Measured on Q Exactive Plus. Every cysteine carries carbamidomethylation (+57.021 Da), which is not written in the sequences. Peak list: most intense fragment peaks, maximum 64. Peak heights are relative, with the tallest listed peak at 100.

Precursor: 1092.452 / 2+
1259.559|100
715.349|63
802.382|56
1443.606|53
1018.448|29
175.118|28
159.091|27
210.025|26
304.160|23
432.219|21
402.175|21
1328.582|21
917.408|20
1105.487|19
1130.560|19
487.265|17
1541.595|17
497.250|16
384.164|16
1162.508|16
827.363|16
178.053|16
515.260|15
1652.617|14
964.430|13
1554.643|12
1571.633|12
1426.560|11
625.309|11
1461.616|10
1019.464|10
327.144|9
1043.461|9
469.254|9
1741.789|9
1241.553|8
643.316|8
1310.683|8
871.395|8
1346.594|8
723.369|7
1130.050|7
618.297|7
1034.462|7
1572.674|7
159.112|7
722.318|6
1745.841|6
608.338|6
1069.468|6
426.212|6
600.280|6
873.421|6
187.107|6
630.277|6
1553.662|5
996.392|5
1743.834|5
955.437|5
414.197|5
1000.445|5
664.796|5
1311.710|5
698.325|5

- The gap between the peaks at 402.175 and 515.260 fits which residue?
  The peaks are 113.085 apart, matching leucine or isoleucine (L/I) with residue mass 113.084.

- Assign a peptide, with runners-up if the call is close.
  ASWGLQDS(ph)PGSTDSPWQER
Estimated probability: 99%
Also possible: none found

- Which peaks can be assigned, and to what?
  175.118 -> y1; 304.160 -> y2; 432.219 -> y3; 618.297 -> y4; 715.349 -> y5; 802.382 -> y6; 917.408 -> y7; 1018.448 -> y8; 1105.487 -> y9; 1162.508 -> y10; 1259.559 -> y11; 630.277 -> y11++; 1426.560 -> y12; 1541.595 -> y13; 402.175 -> b4; 515.260 -> b5; 643.316 -> b6; 600.280 -> y4-H2O; 698.325 -> y5-NH3; 1000.445 -> y8-H2O; 1241.553 -> y11-H2O; 1328.582 -> y12-H3PO4; 664.796 -> y12-H3PO4++; 1443.606 -> y13-H3PO4; 1652.617 -> y14-NH3; 871.395 -> y16-H3PO4++; 964.430 -> y17-H3PO4++; 327.144 -> b3-H2O; 384.164 -> b4-H2O; 497.250 -> b5-H2O; 625.309 -> b6-H2O; 827.363 -> b8-H3PO4; 487.265 -> a5; 1043.461 -> parent-H3PO4++; 414.197 -> internal-GLQD; 159.091 -> Imm-W; 1019.464 -> y8 iso1